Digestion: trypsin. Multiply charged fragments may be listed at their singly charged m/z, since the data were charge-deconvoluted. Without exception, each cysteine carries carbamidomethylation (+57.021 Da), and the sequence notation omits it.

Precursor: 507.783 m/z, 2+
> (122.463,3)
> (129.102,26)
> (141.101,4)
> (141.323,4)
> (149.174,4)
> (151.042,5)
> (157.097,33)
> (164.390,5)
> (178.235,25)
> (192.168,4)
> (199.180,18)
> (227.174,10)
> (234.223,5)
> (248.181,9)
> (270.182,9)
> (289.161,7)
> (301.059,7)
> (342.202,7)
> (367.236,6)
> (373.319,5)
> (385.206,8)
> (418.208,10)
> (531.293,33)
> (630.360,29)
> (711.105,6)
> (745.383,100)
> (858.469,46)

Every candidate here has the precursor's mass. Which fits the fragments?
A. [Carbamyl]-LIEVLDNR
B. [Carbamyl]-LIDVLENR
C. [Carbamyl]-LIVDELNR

B, i.e. [Carbamyl]-LIDVLENR.

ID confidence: probable
Identified fragments:
a1	129.102
b1	157.097
b2	270.182
y2	289.161
internal VLE	342.202
b3	385.206
y3	418.208
y4	531.293
y5	630.360
y6	745.383
y7	858.469